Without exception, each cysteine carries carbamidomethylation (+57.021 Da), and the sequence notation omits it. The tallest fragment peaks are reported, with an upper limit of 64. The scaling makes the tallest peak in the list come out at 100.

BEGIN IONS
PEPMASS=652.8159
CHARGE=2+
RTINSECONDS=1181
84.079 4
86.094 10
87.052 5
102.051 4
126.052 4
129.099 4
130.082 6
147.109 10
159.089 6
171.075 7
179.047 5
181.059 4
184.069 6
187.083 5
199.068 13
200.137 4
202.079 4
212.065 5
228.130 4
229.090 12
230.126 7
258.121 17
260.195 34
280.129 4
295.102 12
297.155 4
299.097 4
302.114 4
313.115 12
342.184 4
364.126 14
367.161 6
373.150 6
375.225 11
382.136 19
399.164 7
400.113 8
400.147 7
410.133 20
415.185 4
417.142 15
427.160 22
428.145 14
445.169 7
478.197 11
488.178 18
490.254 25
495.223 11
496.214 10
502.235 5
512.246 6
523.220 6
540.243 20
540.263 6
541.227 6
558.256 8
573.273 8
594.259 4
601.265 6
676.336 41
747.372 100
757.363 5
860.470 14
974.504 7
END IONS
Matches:
* ESNNIAWDDIK, probability 0.99
Modifications: none; Molecular formula: C56H85N15O21; Theoretical neutral mass: 1303.6044 Da; Error: +9.8 ppm; Matched intensity: 63%; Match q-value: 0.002; Source protein: Phospholipid scramblase 1, variant 2 (PLS1_2, A0A094ZXH7); Organism: Schistosoma haematobium; Order taken from the database: E1-N3, I10-K11
Ions assigned: Imm-K-NH3 84.079; Imm-L/I 86.094; Imm-W 159.089; b2-H2O 199.068; NN internal 229.090; AW-CO internal 230.126; AW internal 258.121; y2 260.195; WD internal 302.114; b3-H2O 313.115; NNI internal 342.184; AWD internal 373.150; y3 375.225; WDD internal 417.142; b4-H2O 427.160; b4-NH3 428.145; b4 445.169; AWDD internal 488.178; y4 490.254; b5-H2O 540.243; b5-NH3 541.227; b5 558.256; y5 676.336; y6 747.372; y7 860.470; y8 974.504

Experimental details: Sample from Schistosoma haematobium. Adult/egg ES from 72 h serum-free Basch culture, tegument by freeze/thaw/vortex, SEA by urea/SDS lysis; OFFGEL fractionation (24 fractions) or in-solution trypsin digest; C18 nanoLC, TripleTOF 5600 DDA (IDA, top 20). Recorded for this sample: run type: fraction series; strain: Egyptian strain; extract: OFFGEL fraction, trypsin digest; fraction: 2. Enzyme used for proteolysis: trypsin. Instrument | TripleTOF 5600.